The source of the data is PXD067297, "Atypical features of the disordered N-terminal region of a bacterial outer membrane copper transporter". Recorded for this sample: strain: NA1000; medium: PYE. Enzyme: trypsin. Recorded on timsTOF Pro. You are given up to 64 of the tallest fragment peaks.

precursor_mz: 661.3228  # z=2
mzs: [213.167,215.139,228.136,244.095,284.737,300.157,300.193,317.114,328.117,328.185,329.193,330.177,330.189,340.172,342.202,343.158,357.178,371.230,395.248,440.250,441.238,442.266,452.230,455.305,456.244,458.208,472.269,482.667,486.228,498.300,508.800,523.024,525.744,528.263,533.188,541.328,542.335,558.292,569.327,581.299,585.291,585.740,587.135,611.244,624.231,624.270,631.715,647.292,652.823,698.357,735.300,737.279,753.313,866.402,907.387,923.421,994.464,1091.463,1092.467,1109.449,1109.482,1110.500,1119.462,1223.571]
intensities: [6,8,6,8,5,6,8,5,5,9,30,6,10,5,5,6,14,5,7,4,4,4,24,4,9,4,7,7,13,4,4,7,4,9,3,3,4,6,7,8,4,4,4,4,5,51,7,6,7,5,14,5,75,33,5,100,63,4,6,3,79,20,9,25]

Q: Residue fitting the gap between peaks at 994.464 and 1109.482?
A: That is a gap of 115.018, so it matches aspartate (D) (residue mass 115.027).

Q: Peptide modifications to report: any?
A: No, there is none to report.

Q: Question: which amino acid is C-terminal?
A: Arginine, symbol R.

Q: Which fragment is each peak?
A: {"y3": 452.230, "y5": 624.270, "y6": 753.313, "y7": 866.402, "y8": 923.421, "y9": 994.464, "y10": 1109.482, "b3": 328.185, "b5": 456.244, "b6": 569.327, "y6-H2O": 735.300, "y10-H2O": 1091.463, "y10-NH3": 1092.467, "a3": 300.193, "int LDA": 300.157, "int LDAG": 357.178}

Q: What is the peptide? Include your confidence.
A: VLDAGLEGDNYR
Match confidence: 99%

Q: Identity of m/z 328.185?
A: Assignment for m/z 328.185: b3, i.e. the first 3 residues (VLD), charge 1+.

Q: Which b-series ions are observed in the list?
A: b3, b5 and b6.

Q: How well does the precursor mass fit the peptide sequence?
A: The calculated value is m/z 661.3228, and the resulting error is 0.0 ppm.

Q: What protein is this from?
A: PepSY peptidase propeptide domain protein (CCNA_02855, A0A0H3CBP7), residues 68 to 79.